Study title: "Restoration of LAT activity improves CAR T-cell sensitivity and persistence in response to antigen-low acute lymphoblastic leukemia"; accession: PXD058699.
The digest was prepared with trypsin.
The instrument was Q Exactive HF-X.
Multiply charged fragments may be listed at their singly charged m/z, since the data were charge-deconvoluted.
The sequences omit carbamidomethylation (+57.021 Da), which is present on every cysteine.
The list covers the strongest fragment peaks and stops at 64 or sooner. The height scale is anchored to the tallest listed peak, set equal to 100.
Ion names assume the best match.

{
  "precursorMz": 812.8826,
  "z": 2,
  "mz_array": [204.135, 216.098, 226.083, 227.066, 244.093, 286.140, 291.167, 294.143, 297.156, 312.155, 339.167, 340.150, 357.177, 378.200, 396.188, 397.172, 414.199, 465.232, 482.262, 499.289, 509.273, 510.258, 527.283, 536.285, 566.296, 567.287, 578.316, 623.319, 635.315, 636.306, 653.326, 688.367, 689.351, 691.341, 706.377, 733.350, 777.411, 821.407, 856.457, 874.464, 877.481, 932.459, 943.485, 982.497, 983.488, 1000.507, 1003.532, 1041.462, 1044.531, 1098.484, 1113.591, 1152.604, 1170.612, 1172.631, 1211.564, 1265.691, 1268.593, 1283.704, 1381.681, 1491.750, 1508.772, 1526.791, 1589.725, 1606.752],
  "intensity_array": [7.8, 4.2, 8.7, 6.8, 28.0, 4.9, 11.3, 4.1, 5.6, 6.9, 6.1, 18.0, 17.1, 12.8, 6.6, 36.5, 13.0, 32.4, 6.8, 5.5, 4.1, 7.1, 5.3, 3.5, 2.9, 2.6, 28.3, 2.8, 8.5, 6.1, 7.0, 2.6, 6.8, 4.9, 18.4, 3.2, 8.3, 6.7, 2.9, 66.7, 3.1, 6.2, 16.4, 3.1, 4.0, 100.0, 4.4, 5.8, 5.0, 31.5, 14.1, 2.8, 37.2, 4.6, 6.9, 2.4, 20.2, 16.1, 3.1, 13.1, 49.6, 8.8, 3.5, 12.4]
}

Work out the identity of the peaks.
204.135  y2
291.167  y3
378.200  y4
465.232  y5
578.316  y6
706.377  y7
777.411  y8
874.464  y9
1041.462  y10
1098.484  y11
1211.564  y12
1268.593  y13
1381.681  y14
691.341  y14++
244.093  b2
357.177  b3
414.199  b4
527.283  b5
688.367  y7-H2O
689.351  y7-NH3
856.457  y9-H2O
943.485  y10-H3PO4
1000.507  y11-H3PO4
1113.591  y12-H3PO4
1170.612  y13-H3PO4
1283.704  y14-H3PO4
226.083  b2-H2O
227.066  b2-NH3
339.167  b3-H2O
340.150  b3-NH3
396.188  b4-H2O
397.172  b4-NH3
509.273  b5-H2O
510.258  b5-NH3
566.296  b6-H2O
653.326  b7-H3PO4
216.098  a2
499.289  a5
286.140  internal DLG
297.156  internal PAQ

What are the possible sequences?
1) QDLGLGS[Phospho]PAQLSSSGK (99%)

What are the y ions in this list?
y2, y3, y4, y5, y6, y7, y8, y9, y10, y11, y12, y13 and y14.